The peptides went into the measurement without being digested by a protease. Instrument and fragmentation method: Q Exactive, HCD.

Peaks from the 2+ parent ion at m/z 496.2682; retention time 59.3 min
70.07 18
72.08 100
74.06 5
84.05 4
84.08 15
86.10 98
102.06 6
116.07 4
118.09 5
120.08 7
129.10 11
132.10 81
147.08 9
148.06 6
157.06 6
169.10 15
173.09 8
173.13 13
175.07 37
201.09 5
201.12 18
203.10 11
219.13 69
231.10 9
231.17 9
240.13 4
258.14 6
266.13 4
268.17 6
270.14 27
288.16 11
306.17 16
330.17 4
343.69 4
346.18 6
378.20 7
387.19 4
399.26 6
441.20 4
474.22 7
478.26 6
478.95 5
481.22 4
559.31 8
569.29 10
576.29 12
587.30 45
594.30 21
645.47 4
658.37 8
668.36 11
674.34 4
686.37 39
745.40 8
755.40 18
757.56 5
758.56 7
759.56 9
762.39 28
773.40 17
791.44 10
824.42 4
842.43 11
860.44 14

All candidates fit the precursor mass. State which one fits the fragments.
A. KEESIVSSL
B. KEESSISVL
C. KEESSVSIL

Answer: A
Matches among the b and y ions: 11 for A, 7 for B and 5 for C.

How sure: very high
Interpreted peaks: 72.08 V immonium; 84.05 E-18 immonium; 84.08 K-17 immonium; 86.10 L/I immonium; 102.06 E immonium; 132.10 y1; 147.08 internal SS-28; 157.06 internal SS-18; 175.07 internal SS; 201.12 y2-18; 219.13 y2; 240.13 b2-18; 258.14 b2; 288.16 y3-18; 306.17 y3; 330.17 internal ESI; 343.69 b6(2+); 378.20 b7-18(2+); 387.19 b3; 474.22 b4; 559.31 a5; 569.29 b5-18; 587.30 b5; 658.37 a6; 668.36 b6-18; 686.37 b6; 755.40 b7-18; 773.40 b7; 842.43 b8-18; 860.44 b8